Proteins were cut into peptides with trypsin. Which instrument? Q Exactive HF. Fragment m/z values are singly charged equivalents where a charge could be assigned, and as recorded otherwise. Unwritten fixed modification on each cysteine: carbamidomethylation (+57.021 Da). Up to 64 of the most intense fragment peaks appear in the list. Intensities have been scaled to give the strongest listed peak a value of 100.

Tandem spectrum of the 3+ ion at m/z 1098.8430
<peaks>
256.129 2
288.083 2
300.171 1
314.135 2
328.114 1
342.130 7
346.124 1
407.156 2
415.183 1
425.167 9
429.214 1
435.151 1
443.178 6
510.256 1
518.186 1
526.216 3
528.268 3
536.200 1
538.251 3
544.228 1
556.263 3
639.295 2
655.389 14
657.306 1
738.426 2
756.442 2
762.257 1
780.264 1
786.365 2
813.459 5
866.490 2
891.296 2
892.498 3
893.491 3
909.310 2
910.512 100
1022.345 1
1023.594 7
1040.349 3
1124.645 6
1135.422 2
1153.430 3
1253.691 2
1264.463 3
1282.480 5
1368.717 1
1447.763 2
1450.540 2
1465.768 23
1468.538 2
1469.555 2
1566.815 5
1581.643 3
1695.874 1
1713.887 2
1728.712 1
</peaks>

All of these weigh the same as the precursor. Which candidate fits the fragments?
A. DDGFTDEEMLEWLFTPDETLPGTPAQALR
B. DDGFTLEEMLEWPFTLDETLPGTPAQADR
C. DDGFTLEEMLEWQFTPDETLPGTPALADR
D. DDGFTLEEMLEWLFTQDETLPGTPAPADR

Option A. Ion matches (b and y): 21 for A, 3 for B, 3 for C and 3 for D.

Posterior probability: 0.99
Peak labels: 256.129 -> internal-PGT | 288.083 -> b3 | 300.171 -> internal-WL | 314.135 -> internal-TPD | 328.114 -> internal-TDE-H2O | 342.130 -> internal-PDE | 346.124 -> internal-TDE | 407.156 -> a4 | 429.214 -> internal-LEW | 435.151 -> b4 | 443.178 -> internal-TPDE | 518.186 -> b5-H2O | 536.200 -> b5 | 556.263 -> internal-PDETL | 655.389 -> y6 | 738.426 -> y7-H2O | 756.442 -> y7 | 762.257 -> b7-H2O | 780.264 -> b7 | 813.459 -> y8 | 891.296 -> b8-H2O | 892.498 -> y9-H2O | 893.491 -> y9-NH3 | 909.310 -> b8 | 910.512 -> y9 | 1022.345 -> b9-H2O | 1023.594 -> y10 | 1040.349 -> b9 | 1124.645 -> y11 | 1135.422 -> b10-H2O | 1153.430 -> b10 | 1253.691 -> y12 | 1264.463 -> b11-H2O | 1282.480 -> b11 | 1368.717 -> y13 | 1447.763 -> y14-H2O | 1450.540 -> b12-H2O | 1465.768 -> y14 | 1566.815 -> y15 | 1581.643 -> b13 | 1695.874 -> y16-H2O | 1713.887 -> y16 | 1728.712 -> b14